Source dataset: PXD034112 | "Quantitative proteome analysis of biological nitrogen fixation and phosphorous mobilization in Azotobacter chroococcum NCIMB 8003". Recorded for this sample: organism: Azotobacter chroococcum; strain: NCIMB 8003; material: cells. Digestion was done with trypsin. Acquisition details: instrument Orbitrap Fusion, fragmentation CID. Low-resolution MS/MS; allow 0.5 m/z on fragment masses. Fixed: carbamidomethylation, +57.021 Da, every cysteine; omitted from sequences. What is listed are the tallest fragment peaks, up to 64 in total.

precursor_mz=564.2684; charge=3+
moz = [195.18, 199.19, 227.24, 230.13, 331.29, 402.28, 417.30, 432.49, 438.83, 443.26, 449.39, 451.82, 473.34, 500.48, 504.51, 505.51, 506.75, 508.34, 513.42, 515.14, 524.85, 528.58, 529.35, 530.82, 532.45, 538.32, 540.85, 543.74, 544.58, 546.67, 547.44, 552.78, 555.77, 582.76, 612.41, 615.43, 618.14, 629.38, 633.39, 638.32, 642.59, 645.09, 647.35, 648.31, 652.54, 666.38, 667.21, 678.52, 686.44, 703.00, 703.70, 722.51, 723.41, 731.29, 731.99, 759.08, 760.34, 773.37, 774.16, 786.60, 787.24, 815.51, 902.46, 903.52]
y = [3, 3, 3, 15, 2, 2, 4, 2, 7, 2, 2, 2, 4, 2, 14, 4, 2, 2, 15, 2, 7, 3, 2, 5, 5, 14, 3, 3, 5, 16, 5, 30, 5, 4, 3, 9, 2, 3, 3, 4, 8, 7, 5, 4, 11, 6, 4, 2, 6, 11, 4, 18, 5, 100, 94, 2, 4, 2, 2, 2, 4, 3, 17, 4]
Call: TQGTYDQHLDDIER
Certainty: near certain
Other candidates: -
Molecular formula: C70H107N21O28; Theoretical neutral mass: 1689.7594 Da; Precursor error: +14.1 ppm; Matched intensity: 38%; Bond coverage: 8 of 13; Measured neutral mass: 1689.783 Da; Residues whose order the peaks leave open: T1-Q2, Y5-D6, Q7-H8, I12-R14
Identified fragments: 230.13 b2, 417.30 y3, 504.51 y8-H2O^2+, 513.42 y8^2+, 532.45 y4, 647.35 y5, 652.54 y10^2+, 666.38 b6, 703.00 y11^2+, 722.51 y12-H2O^2+, 731.29 y12^2+, 760.34 y6